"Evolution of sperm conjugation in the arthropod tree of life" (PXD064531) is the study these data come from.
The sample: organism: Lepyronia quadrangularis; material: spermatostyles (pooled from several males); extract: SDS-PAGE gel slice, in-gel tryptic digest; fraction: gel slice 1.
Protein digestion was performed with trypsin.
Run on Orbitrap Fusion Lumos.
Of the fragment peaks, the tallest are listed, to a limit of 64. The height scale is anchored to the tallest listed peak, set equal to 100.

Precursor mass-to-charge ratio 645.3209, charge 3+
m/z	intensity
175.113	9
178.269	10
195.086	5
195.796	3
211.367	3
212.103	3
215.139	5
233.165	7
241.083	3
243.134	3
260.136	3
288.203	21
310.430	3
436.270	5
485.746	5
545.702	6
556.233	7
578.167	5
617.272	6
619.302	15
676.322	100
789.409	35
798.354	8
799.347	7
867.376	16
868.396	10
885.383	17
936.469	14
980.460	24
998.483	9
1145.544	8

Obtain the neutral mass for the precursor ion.
1932.941 Da, the result of (m/z minus 1.00728) times 3.

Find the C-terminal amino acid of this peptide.
R = arginine.

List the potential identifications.
TWMHLESIFIGSEDIR (confidence 99%)

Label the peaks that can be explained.
288.203  y2
619.302  y5
676.322  y6
789.409  y7
936.469  y8
556.233  b4
798.354  b6
885.383  b7
998.483  b8
1145.544  b9
867.376  b7-H2O
980.460  b8-H2O
260.136  a2
215.139  int. LE-CO
243.134  int. LE

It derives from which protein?
Uncharacterized protein (g.22145, A0A1B6GCI3, Cuerna arida), residues 1699 to 1714.

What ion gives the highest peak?
It is y6 at m/z 676.322: the last 6 residues (GSEDIR), charge 1+.

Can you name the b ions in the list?
b4, b6, b7, b8 and b9.

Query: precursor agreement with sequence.
The m/z calculates to 645.3207, so the error is +0.3 ppm.